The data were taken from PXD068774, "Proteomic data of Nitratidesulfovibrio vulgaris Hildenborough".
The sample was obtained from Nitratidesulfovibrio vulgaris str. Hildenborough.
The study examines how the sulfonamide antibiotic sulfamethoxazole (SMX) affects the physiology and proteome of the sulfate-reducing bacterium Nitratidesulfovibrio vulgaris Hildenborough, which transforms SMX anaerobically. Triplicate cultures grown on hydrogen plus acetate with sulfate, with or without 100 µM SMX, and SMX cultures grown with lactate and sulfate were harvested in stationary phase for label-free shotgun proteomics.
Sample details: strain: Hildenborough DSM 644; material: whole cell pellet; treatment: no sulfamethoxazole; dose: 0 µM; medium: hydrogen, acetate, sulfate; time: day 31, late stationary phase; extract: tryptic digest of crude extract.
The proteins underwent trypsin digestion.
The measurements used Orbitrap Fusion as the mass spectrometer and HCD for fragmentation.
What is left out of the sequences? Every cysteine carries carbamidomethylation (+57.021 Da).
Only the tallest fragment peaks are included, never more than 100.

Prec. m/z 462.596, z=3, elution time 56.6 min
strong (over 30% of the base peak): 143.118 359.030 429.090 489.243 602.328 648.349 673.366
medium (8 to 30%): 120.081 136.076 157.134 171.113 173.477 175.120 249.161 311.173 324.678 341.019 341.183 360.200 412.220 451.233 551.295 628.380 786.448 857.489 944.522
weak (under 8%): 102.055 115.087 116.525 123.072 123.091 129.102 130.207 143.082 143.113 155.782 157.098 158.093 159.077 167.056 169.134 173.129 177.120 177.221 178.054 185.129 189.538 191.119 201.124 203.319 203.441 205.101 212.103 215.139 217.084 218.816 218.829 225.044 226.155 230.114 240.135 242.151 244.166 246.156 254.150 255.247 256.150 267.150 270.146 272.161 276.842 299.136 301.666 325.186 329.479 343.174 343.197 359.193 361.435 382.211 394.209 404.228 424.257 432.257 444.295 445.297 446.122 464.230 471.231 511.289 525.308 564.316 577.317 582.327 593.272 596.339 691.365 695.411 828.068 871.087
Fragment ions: [(175.120, "y1"), (246.156, "y2"), (360.200, "y3"), (489.243, "y4"), (602.328, "y5"), (301.666, "y5(2+)"), (673.366, "y6"), (786.448, "y7"), (857.489, "y8"), (944.522, "y9"), (171.113, "b2"), (242.151, "b3"), (158.093, "y1-NH3"), (343.174, "y3-NH3"), (471.231, "y4-H2O"), (311.173, "b4-H2O"), (424.257, "b5-H2O"), (511.289, "b6-H2O"), (582.327, "b7-H2O"), (695.411, "b8-H2O"), (143.118, "a2"), (157.134, "internal AI-CO"), (159.077, "internal AS"), (173.129, "internal SI-CO"), (185.129, "internal AI"), (201.124, "internal SI"), (254.150, "internal ASI-H2O"), (272.161, "internal ASI"), (343.197, "internal SAIA"), (359.193, "internal ASIS"), (102.055, "immonium E")]
Putative peptide: AVASISAIAIENAR
Match confidence: 99%
Mods: none
Formula: C59H104N18O20
Theoretical neutral mass: 1384.7674 Da
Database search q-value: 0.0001
Protein: GAF domain protein (DVU_0566, Q72EL2)
Protein's organism: Nitratidesulfovibrio vulgaris
Observed mass: 1384.766 Da
Order not shown by the fragments: A1-V2, S4-I5